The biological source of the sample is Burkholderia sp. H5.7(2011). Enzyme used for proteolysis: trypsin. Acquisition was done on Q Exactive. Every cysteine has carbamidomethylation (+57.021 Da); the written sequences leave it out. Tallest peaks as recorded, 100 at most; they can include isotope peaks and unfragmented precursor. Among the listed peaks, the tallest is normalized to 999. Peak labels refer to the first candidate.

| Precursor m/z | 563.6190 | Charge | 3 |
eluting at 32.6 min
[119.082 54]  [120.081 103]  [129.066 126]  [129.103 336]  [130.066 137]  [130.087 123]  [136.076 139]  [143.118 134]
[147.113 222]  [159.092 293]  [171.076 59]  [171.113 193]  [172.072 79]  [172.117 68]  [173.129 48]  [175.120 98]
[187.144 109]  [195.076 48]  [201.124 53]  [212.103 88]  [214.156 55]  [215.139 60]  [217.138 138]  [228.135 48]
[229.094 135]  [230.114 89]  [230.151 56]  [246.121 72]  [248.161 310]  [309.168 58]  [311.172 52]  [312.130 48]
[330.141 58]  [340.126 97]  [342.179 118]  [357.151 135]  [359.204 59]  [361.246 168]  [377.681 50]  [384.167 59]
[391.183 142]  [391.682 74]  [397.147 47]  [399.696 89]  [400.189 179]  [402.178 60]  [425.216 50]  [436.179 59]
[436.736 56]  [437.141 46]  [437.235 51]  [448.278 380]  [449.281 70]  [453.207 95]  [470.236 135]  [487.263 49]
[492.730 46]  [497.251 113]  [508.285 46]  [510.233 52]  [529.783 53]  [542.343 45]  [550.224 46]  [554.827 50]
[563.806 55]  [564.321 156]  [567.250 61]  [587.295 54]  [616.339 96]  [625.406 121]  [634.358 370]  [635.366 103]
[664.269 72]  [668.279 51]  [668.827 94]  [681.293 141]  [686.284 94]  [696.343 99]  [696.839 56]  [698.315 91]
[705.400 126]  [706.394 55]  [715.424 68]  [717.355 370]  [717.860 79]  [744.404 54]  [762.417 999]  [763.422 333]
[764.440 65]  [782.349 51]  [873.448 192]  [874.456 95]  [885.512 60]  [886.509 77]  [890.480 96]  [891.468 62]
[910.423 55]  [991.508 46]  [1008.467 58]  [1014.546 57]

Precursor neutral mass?
1687.835 Da, i.e. (m/z − 1.00728) × 3.

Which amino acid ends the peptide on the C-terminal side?
K (lysine).

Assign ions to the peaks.
int(GA): 129.066
y1-H2O+: 129.103
y1-NH3+: 130.087
a2+: 143.118
y1+: 147.113
imm. W: 159.092
b2+: 171.113
int(GN): 172.072
int(SL-CO): 173.129
int(LT-CO): 187.144
int(SL): 201.124
int(TQ-H2O): 212.103
int(LT): 215.139
b3+: 228.135
int(GGN): 229.094
int(TQ): 230.114
y2-H2O+: 230.151
y2+: 248.161
y5-NH3++: 309.168
int(GGNT): 330.141
b4+: 342.179
int(GGNQ): 357.151
y3+: 361.246
int(GAWS): 402.178
y8-H2O++: 436.736
y8-H2O++ iso1: 437.235
y4+: 448.278
y4+ iso1: 449.281
b5-NH3+: 453.207
b5+: 470.236
y9-H2O++: 487.263
b6-NH3+: 510.233
b7-NH3+: 567.250
y5+: 634.358
y5+ iso1: 635.366
b8-NH3+: 681.293
y6+: 705.400
y7-H2O+: 744.404
y7+: 762.417
y7+ iso1: 763.422
b9-NH3+: 782.349
y8-NH3+: 873.448
y8-NH3+ iso1: 874.456
y8+: 890.480

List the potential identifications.
IGGNQGGNTQGAWSLTK, 99%

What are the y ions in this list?
y1, y2, y3, y4, y5, y6, y7 and y8.

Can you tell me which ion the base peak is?
The ion y7+ accounts for m/z 762.417: the last 7 residues (GAWSLTK), charge 1+.

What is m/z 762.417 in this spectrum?
The ion observed at m/z 762.417 is y7+. It represents the last 7 residues (GAWSLTK), charge 1+.

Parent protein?
Type VI secretion system tube protein Hcp (VL15_33135, A0A0J5WGT5, Burkholderia cepacia), residues 144 to 160 (shared; other genes: 3).